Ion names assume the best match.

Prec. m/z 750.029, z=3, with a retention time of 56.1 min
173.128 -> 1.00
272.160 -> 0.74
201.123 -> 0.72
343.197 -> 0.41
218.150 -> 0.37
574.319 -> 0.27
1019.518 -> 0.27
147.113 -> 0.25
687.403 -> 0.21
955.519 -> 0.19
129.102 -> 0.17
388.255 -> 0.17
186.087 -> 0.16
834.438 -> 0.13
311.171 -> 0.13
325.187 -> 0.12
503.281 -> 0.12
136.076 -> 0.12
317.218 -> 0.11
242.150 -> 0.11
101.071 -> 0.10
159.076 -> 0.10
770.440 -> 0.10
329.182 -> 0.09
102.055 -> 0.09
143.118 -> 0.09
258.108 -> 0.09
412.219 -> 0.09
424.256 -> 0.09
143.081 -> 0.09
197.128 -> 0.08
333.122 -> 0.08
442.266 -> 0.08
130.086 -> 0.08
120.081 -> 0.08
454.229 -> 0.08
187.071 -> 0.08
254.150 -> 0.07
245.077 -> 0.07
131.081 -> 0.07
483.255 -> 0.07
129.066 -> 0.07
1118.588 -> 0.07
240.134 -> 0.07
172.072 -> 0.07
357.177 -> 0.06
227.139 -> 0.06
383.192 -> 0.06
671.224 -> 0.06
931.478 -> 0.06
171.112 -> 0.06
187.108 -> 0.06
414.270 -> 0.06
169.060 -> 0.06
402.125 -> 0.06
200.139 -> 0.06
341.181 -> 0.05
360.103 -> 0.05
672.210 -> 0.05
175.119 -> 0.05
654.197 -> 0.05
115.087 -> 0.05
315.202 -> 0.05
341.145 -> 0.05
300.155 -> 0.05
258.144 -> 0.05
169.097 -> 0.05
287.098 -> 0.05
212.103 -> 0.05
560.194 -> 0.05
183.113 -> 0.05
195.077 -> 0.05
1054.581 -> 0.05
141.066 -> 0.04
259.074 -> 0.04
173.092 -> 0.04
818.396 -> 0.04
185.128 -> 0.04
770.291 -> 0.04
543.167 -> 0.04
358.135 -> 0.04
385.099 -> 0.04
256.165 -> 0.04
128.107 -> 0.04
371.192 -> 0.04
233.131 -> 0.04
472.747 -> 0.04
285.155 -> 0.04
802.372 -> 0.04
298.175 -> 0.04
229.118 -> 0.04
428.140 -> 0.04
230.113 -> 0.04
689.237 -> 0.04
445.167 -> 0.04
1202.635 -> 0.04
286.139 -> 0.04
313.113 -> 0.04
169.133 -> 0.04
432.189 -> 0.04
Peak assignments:
173.13: a2+
272.16: b3+
201.12: b2+
343.20: b4+
218.15: y2+
574.32: y6+
1019.52: y10+
147.11: y1+
687.40: y7+
955.52: y10-CH4SO+
129.10: y1-H2O+
388.26: y4+
186.09: int(GQ)
834.44: y8+
325.19: b4-H2O+
503.28: y5+
317.22: y3+
242.15: int(AAV)
101.07: imm(Q)
159.08: int(SA)
770.44: y8-CH4SO+
329.18: int(AAVS)
102.06: imm(E)
143.12: int(AV-CO)
258.11: int(ADA)
424.26: b5-H2O+
143.08: int(AA)
333.12: int(GQM(ox))
442.27: b5+
130.09: y1-NH3+
187.07: int(AD)
254.15: b3-H2O+
245.08: int(DE)
131.08: int(SA-CO)
129.07: int(AG)
1118.59: y11+
240.13: int(AVS-H2O)
172.07: int(GN)
357.18: int(ADAV)
171.11: int(AV)
187.11: int(VS)
414.27: a5+
402.13: int(GNDD)
200.14: y2-H2O+
360.10: int(DDE)
115.09: int(AA-CO)
315.20: a4+
300.16: int(IAD)
258.14: int(AVS)
169.10: int(VS-H2O)
287.10: int(GND)
183.11: b2-H2O+
1054.58: y11-CH4SO+
141.07: int(SA-H2O)
185.13: int(IA)
358.14: int(AGND)
256.17: int(IAA)
371.19: int(IADA)
472.75: y9-H2O++
285.16: int(VGQ)
229.12: int(EV)
286.14: int(EVG)
432.19: int(VGQM(ox))
Ranking:
1. SIAAVSAGNDDEVGQM(ox)IADAVAK, probability 99%
Modifications: oxidation on M16
Calculated mass: 2247.0689 Da
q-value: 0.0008
Protein match: Chaperonin GroEL 2 (groEL2, Q5N3T6)
Location: 145-167
Protein's organism: Synechococcus sp.
Neutral mass: 2247.065 Da

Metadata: The biological material was derived from Synechococcus elongatus PCC 7942 = FACHB-805. Conditions of this sample: strain: PCC 7942; material: isolated thylakoid membranes; genotype: wild type; medium: BG11; treatment: growth light (40 µmol photons m-2 s-1); time: 14 days. Protein cleavage by trypsin. Acquired on Q Exactive.